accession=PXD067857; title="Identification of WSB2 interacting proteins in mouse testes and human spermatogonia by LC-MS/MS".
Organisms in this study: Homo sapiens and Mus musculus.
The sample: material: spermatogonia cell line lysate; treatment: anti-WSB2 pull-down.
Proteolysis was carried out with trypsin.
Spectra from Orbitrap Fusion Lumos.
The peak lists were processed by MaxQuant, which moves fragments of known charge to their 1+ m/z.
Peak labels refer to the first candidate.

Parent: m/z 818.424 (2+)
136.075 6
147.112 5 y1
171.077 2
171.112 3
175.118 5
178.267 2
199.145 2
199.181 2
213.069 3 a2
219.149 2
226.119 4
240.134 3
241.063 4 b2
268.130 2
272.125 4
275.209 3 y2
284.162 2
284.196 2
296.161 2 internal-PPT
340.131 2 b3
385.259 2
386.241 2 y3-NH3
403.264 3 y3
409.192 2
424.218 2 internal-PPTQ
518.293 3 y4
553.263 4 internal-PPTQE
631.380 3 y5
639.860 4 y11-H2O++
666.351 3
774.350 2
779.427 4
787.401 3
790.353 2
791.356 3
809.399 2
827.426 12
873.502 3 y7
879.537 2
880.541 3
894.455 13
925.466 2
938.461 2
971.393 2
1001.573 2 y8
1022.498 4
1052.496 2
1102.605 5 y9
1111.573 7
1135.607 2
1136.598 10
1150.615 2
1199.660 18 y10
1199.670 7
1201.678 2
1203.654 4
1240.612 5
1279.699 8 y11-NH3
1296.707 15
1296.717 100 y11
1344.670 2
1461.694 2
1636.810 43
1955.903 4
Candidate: C[Pyro-carbamidomethyl]PVPPTQELLDQKK 75% / other 25%